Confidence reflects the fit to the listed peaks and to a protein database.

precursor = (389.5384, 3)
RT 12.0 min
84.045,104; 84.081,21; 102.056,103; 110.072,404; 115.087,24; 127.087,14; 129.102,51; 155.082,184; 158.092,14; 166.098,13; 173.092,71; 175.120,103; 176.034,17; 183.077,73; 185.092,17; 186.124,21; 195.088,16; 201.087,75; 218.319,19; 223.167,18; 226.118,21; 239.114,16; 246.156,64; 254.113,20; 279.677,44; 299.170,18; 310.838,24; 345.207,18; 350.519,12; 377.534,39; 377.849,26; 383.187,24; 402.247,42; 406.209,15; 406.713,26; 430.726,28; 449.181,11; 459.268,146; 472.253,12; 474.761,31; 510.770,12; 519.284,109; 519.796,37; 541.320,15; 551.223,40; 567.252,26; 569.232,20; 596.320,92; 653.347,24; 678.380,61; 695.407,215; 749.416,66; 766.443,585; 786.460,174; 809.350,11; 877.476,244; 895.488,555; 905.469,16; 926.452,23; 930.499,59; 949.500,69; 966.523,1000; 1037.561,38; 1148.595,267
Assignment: EAAEAHRQVR, probability 0.99
Monoisotopic mass: 1165.5952 Da
Precursor error: -1.6 ppm
Cleavages seen: 8 of 9
From protein: Methionine aminopeptidase 2 (METAP2, P50579)
Residues: 171-180
Species: Homo sapiens
Neutral mass: 1165.593 Da
Assignments:
  84.05 E-H2O immonium
  102.06 a1
  110.07 H immonium
  158.09 y1-NH3
  173.09 a2
  175.12 y1
  183.08 b2-H2O
  201.09 b2
  254.11 b3-H2O
  279.68 y4^2
  383.19 b7^2
  402.25 y3
  474.76 y8-H2O^2
  510.77 y9-NH3^2
  519.28 y9^2
  541.32 y4-NH3
  678.38 y5-NH3
  695.41 y5
  749.42 y6-NH3
  766.44 y6
  877.48 y7-H2O
  895.49 y7
  949.50 y8-NH3
  966.52 y8
  1037.56 y9

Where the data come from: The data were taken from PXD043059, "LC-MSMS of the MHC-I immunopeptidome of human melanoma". Source organism: Homo sapiens. Sample details: extract: MHC class I immunoprecipitated peptides. Take into account that no protease digestion was applied to these peptides. Acquisition instrument: orbitrap.